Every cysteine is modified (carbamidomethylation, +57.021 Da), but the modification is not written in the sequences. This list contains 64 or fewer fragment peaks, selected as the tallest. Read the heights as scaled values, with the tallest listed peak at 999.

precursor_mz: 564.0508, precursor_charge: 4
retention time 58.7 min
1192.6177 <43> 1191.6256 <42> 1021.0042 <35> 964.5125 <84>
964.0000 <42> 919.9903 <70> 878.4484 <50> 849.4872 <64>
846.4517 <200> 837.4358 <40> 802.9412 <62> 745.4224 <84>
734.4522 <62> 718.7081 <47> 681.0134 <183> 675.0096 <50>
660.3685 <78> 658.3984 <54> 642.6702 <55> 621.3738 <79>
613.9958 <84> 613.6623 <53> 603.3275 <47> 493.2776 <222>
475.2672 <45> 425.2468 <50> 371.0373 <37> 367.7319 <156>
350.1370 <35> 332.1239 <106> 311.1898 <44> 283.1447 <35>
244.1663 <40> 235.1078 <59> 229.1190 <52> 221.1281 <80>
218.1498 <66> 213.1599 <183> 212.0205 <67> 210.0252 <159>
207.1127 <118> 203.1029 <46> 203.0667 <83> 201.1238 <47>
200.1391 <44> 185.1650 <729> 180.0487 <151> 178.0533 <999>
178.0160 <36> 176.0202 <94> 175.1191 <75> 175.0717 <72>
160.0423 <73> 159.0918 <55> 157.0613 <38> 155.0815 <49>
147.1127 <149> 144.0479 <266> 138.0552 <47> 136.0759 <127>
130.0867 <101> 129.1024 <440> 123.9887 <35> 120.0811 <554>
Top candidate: VLN[+0.9840]SFSDGLKNIDDLKGAFAK, probability 90%
Mods: deamidation on N3
Chemical formula: C101H161N25O33
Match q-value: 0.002
Order not fixed by the main ion series: G8-L9, N11-I12, G17-F19
What each peak is: 147.1127 (y1) | 218.1498 (y2) | 493.2776 (y5) | 621.3738 (y6) | 311.1898 (y6^2) | 734.4522 (y7) | 367.7319 (y7^2) | 849.4872 (y8) | 425.2468 (y8^2) | 964.5125 (y9) | 1191.6256 (y11) | 660.3685 (y12^2) | 745.4224 (y14^2) | 802.9412 (y15^2) | 846.4517 (y16^2) | 919.9903 (y17^2) | 613.6623 (y17^3) | 642.6702 (y18^3) | 681.0134 (y19^3) | 718.7081 (y20^3) | 213.1599 (b2) | 129.1024 (y1-H2O) | 130.0867 (y1-NH3) | 200.1391 (y2-H2O) | 201.1238 (y2-NH3) | 185.1650 (a2) | 175.0717 (int(N[+0.9840]S-CO)) | 203.0667 (int(N[+0.9840]S)) | 207.1127 (int(SF-CO)) | 229.1190 (int(LN[+0.9840])) | 235.1078 (int(SF)) | 332.1239 (int(N[+0.9840]SF-H2O)) | 350.1370 (int(N[+0.9840]SF)) | 120.0811 (immonium F) | 613.9958 (y17^3 isotope)

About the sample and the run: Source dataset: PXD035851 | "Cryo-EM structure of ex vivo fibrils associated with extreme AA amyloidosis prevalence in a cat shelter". Material from Felis catus was analysed. Conditions of this sample: strain: domestic short hair; material: kidney; health: AA amyloidosis with renal failure; setting: animal shelter. Protease for the digest: trypsin. Which instrument and fragmentation? Q Exactive and HCD.